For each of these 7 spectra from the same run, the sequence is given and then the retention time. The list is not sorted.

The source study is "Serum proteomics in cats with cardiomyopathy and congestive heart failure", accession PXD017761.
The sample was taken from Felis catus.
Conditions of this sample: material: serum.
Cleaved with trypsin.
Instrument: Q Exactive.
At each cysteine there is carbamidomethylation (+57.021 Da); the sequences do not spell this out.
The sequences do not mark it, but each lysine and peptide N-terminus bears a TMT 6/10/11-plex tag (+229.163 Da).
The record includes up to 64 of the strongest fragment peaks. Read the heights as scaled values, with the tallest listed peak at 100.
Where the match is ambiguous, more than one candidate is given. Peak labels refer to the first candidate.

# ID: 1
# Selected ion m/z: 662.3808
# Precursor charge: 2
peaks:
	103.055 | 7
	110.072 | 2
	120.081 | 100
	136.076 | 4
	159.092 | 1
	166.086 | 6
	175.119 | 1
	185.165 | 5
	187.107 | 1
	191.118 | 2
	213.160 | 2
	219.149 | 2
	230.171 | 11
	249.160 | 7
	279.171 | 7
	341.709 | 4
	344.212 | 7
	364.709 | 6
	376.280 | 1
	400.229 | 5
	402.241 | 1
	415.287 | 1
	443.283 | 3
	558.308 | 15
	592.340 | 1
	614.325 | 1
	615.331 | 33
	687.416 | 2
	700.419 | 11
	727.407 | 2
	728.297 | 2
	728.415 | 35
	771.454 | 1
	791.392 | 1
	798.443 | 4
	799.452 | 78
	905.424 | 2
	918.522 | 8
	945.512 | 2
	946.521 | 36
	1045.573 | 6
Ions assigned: {"166.09": "y1 +F", "279.17": "y2 +I", "344.21": "b1 +N", "443.28": "b2 +V", "558.31": "b3 +D", "615.33": "b4 +G", "728.42": "b5 +I", "799.45": "b6 +A", "946.52": "b7 +F", "415.29": "a2", "700.42": "a5", "771.45": "a6", "918.52": "a7", "185.17": "int VI-CO", "213.16": "int VI", "120.08": "immonium F", "230.17": "intact tag"}
Peptide call: NVDGIAFVIF (very high)
Eluted at 122.1 min

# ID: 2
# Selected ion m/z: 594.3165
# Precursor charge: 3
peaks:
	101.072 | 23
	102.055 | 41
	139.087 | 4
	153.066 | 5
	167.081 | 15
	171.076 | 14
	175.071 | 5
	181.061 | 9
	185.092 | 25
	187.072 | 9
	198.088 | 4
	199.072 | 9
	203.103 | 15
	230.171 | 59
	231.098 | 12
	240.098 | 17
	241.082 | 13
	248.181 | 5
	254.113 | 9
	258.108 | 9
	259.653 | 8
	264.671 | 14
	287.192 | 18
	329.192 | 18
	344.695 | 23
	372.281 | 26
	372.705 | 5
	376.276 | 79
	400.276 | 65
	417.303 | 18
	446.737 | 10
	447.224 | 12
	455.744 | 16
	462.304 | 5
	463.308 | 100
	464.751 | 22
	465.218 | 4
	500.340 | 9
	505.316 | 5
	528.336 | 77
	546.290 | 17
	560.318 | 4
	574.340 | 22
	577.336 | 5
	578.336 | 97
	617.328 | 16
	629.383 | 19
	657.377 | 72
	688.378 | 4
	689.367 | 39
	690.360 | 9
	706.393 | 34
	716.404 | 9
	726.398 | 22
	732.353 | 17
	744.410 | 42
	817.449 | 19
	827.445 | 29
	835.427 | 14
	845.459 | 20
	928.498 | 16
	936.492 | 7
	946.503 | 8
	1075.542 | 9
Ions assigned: {"376.28": "y1 +K", "463.31": "y2 +S", "578.34": "y3 +N[+0.9840]", "706.39": "y4 +Q", "936.49": "y6 +TE", "287.19": "b1 +G", "400.28": "b2 +I", "528.34": "b3 +Q", "657.38": "b4 +E", "744.41": "b5 +S", "845.46": "b6 +T", "946.50": "b7 +T", "1075.54": "b8 +E", "688.38": "y4-H2O", "689.37": "y4-NH3", "344.70": "y4-H2O 2+", "726.40": "b5-H2O", "827.45": "b6-H2O", "928.50": "b7-H2O", "372.28": "a2", "500.34": "a3", "629.38": "a4", "185.09": "int TT-H2O", "203.10": "int TT", "231.10": "int TE", "240.10": "int QE-H2O", "258.11": "int QE", "101.07": "immonium Q", "102.06": "immonium E", "230.17": "intact tag"}
Peptide call: GIQESTTEQN[+0.9840]SK (very high)
Eluted at 56.1 min

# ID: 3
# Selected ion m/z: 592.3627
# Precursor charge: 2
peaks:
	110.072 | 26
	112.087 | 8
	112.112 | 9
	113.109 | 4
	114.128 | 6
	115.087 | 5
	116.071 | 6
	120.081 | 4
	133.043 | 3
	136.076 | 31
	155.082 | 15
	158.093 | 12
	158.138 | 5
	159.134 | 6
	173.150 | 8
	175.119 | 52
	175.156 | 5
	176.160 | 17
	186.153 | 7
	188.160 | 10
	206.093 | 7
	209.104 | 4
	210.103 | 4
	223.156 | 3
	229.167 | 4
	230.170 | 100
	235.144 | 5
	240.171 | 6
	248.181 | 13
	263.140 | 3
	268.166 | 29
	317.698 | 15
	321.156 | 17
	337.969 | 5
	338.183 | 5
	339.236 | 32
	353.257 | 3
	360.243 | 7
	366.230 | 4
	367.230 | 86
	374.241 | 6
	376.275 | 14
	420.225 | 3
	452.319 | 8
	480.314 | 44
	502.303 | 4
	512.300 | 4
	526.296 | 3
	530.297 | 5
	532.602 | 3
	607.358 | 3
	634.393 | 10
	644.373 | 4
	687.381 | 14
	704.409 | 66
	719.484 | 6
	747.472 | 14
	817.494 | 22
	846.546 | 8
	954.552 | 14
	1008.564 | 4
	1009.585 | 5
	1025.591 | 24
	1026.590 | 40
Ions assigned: {"175.12": "y1 +R", "338.18": "y2 +Y", "607.36": "y5 +GLV", "704.41": "y6 +P", "817.49": "y7 +I", "367.23": "b1 +H", "480.31": "b2 +I", "634.39": "b4 +PG", "317.70": "b4 2+", "747.47": "b5 +L", "374.24": "b5 2+", "846.55": "b6 +V", "158.09": "y1-NH3", "321.16": "y2-NH3", "420.23": "y3-NH3", "687.38": "y6-NH3", "339.24": "a1", "452.32": "a2", "155.08": "int PG", "235.14": "int VY-CO", "263.14": "int VY", "268.17": "int IPG", "530.30": "int PGLVY", "110.07": "immonium H", "112.09": "immonium R-NH3", "136.08": "immonium Y", "230.17": "intact tag"}
Peptide call: HIPGLVYR (very high)
Eluted at 65.4 min

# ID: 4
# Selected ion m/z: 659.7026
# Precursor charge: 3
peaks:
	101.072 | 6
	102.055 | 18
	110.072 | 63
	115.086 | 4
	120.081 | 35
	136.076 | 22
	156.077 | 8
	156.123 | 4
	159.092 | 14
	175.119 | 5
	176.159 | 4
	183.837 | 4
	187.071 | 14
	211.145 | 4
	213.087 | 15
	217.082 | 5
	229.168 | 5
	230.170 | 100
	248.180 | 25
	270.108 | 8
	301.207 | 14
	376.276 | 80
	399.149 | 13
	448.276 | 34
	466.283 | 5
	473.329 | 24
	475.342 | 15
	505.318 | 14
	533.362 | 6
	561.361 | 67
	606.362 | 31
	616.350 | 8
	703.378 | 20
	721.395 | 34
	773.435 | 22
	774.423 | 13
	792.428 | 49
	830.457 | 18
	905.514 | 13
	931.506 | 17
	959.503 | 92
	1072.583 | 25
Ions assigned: {"376.28": "y1 +K", "505.32": "y2 +E", "606.36": "y3 +T", "721.40": "y4 +D", "792.43": "y5 +A", "905.51": "y6 +I", "301.21": "b1 +A", "448.28": "b2 +F", "561.36": "b3 +L", "773.44": "b5 +PD", "830.46": "b6 +G", "959.50": "b7 +E", "1072.58": "b8 +I", "703.38": "y4-H2O", "774.42": "y5-H2O", "533.36": "a3", "931.51": "a7", "187.07": "int GE", "211.15": "int LP", "213.09": "int PD", "217.08": "int DT", "270.11": "int PDG", "399.15": "int PDGE", "102.06": "immonium E", "120.08": "immonium F", "230.17": "intact tag"}
Peptide call: AFLPDGEIIADTEK (very high)
Eluted at 92.1 min

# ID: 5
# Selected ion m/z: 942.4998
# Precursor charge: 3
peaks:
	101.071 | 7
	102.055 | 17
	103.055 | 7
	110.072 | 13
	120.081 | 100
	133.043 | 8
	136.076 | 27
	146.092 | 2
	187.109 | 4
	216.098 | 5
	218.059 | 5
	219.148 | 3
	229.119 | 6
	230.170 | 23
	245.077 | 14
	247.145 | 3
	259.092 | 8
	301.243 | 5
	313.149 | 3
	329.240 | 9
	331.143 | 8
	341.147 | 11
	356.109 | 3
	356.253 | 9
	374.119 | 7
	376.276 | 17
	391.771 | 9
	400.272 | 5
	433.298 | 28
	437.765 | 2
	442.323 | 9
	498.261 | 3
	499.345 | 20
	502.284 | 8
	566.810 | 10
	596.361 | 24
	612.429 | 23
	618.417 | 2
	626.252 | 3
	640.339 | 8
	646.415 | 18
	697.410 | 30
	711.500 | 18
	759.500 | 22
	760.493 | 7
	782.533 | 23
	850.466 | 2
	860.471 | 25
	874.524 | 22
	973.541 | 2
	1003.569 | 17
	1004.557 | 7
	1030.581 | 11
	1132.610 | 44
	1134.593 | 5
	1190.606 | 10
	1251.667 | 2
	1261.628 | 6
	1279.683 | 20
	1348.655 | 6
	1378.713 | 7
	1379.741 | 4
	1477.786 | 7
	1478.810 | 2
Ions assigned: {"376.28": "y1 +K", "433.30": "y2 +G", "596.36": "y3 +Y", "697.41": "y4 +T", "860.47": "y5 +Y", "1030.58": "y7 +GL", "1190.61": "y8 +C", "329.24": "b1 +V", "442.32": "b2 +I", "499.35": "b3 +G", "646.42": "b4 +F", "759.50": "b5 +L", "874.52": "b6 +D", "1003.57": "b7 +E", "1132.61": "b8 +E", "1279.68": "b9 +F", "301.24": "a1", "618.42": "a4", "187.11": "int VS", "218.06": "int CG", "219.15": "int FV-CO", "229.12": "int LD", "245.08": "int DE", "247.15": "int FV", "259.09": "int EE", "331.14": "int CGL", "356.11": "int DEE-H2O", "374.12": "int DEE", "102.06": "immonium E", "120.08": "immonium F", "133.04": "immonium C(cam)", "136.08": "immonium Y", "230.17": "intact tag"}
Peptide call: VIGFLDEEFVVSACGLYTYGK (very high)
Eluted at 118.7 min

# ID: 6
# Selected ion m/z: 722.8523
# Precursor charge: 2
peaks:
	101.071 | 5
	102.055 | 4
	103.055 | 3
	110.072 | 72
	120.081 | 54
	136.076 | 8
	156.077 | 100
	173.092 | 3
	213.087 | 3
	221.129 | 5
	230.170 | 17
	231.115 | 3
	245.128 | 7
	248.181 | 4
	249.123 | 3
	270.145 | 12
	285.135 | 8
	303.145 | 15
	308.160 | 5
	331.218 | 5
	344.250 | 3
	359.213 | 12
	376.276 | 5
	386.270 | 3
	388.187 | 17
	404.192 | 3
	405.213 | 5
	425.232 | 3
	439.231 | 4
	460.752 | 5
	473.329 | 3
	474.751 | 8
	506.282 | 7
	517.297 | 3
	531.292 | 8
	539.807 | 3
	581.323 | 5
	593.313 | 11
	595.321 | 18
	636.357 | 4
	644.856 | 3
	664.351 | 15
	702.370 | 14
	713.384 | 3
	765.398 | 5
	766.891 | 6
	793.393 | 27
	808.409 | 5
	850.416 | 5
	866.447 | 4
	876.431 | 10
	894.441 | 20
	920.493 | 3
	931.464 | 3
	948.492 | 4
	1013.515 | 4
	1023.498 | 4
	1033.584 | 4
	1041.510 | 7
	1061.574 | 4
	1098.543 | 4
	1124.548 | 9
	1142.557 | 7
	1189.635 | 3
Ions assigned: {"156.08": "y1 +H", "303.15": "y2 +F", "404.19": "y3 +T", "359.21": "b1 +E", "506.28": "b2 +F", "593.31": "b3 +S", "664.35": "b4 +A", "793.39": "b5 +E", "894.44": "b6 +T", "1041.51": "b7 +F", "1142.56": "b8 +T", "285.14": "y2-H2O", "876.43": "b6-H2O", "1023.50": "b7-H2O", "1124.55": "b8-H2O", "331.22": "a1", "636.36": "a4", "765.40": "a5", "866.45": "a6", "1013.52": "a7", "221.13": "int TF-CO", "231.12": "int TF-H2O", "249.12": "int TF", "102.06": "immonium E", "110.07": "immonium H", "120.08": "immonium F", "230.17": "intact tag"}
Peptide call: EFSAETFTFH (very high)
Eluted at 87.2 min

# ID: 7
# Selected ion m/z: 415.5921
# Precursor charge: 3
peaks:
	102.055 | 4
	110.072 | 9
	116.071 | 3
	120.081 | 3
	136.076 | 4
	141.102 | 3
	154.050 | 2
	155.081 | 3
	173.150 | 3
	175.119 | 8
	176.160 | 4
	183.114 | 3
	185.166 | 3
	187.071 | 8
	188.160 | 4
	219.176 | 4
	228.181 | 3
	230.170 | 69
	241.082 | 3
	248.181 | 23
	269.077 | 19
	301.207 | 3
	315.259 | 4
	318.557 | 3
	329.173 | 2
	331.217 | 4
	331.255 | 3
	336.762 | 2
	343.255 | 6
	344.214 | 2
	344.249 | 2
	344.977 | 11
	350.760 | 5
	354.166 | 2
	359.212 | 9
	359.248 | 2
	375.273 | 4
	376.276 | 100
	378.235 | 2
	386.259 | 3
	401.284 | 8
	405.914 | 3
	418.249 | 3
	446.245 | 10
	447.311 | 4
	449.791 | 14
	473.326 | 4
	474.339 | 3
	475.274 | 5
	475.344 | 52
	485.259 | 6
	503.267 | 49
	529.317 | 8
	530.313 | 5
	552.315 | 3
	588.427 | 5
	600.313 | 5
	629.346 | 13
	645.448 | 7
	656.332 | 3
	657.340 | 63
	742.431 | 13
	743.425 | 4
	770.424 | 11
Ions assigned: {"376.28": "y1 +K", "475.34": "y2 +V", "588.43": "y3 +L", "645.45": "y4 +G", "359.21": "b1 +E", "446.25": "b2 +S", "503.27": "b3 +G", "600.31": "b4 +P", "657.34": "b5 +G", "770.42": "b6 +L", "359.25": "y1-NH3", "485.26": "b3-H2O", "331.22": "a1", "418.25": "a2", "475.27": "a3", "629.35": "a5", "742.43": "a6", "155.08": "int GP", "102.06": "immonium E", "230.17": "intact tag"}
Peptide call: ESGPGLVK (very high)
Eluted at 63.0 min